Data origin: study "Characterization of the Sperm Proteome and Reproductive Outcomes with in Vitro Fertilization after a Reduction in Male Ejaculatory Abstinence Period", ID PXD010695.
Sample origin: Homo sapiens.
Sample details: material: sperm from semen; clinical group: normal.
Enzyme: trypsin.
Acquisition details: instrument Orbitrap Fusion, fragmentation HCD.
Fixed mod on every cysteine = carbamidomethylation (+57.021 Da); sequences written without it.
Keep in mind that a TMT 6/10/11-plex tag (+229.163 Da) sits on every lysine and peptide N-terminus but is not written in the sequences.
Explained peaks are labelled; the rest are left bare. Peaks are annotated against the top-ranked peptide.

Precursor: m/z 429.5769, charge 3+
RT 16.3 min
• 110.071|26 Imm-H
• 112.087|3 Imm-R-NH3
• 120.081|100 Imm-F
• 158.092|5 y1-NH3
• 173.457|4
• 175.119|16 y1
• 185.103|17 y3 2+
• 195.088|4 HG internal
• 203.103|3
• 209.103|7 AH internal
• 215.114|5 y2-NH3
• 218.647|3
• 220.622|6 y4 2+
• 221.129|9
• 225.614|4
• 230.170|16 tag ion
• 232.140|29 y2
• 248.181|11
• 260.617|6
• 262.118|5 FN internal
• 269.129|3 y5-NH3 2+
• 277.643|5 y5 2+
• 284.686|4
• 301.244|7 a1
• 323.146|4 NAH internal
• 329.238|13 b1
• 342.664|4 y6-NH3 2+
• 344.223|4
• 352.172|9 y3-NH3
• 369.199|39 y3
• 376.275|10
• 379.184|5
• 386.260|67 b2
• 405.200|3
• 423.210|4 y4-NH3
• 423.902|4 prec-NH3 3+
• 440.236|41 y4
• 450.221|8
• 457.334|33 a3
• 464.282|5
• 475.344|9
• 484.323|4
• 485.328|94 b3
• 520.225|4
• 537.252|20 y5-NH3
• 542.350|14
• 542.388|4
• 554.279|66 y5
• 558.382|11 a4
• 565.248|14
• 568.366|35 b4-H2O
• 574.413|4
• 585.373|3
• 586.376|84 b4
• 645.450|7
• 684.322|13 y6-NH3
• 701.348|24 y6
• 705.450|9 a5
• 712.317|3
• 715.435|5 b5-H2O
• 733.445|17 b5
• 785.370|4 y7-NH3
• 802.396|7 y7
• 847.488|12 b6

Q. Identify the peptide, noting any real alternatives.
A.
#1 VGVTFNAHGR (prob. 99%)

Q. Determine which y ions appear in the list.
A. y1, y2, y3, y4, y5, y6 and y7.

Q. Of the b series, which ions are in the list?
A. b1, b2, b3, b4, b5 and b6.

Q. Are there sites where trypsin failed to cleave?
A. No, none.

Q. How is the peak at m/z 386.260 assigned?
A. mz=386.260; ion=b2; description=the first 2 residues (VG), charge 1+